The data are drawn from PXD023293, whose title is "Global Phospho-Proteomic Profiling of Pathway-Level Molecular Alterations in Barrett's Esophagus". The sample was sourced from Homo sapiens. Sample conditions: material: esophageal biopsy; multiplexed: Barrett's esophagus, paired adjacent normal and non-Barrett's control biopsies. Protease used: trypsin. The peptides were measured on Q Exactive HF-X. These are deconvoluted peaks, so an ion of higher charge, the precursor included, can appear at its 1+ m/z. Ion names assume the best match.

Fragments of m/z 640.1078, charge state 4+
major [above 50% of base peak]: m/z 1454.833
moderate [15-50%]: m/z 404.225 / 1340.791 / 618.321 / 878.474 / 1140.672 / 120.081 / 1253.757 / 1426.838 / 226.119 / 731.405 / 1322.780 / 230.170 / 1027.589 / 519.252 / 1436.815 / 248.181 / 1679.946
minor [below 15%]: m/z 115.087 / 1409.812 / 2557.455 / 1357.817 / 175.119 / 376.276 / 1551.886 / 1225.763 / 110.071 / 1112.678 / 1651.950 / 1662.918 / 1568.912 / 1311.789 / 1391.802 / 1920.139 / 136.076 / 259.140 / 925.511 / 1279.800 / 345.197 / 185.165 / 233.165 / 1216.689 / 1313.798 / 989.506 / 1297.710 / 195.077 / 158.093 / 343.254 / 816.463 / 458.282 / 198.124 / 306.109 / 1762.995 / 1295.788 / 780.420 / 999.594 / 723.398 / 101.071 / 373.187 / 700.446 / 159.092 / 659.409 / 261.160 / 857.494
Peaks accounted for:
- 101.071: imm(Q)
- 120.081: imm(F)
- 158.093: y1-17
- 159.092: imm(W)
- 175.119: y1
- 198.124: internal PQ-28
- 226.119: internal PQ
- 230.170: tag ion
- 233.165: internal FI-28
- 259.140: y2-17
- 261.160: internal FI
- 373.187: internal PQF
- 404.225: y4
- 519.252: y5
- 618.321: y6
- 700.446: b3
- 731.405: y7
- 878.474: y8
- 989.506: y9-17
- 999.594: a6
- 1027.589: b6
- 1112.678: a7
- 1140.672: b7
- 1225.763: a8
- 1253.757: b8
- 1322.780: b9-18
- 1340.791: b9
- 1426.838: a10
- 1436.815: b10-18
- 1454.833: b10
- 1551.886: b11
- 1651.950: a12
- 1662.918: b12-17
- 1679.946: b12
Possible peptides:
1) WK[TMT6plex]RPTELLSNPQFIVDGATR	very strong
Formula: C113[13C]4H186N31[15N]O32 | Monoisotopic mass: 2556.4015 Da | Precursor error: +0.2 ppm | From protein: Calpain-1 catalytic subunit (CAPN1, P07384) | Taxon: Homo sapiens | Measured neutral mass: 2556.402 Da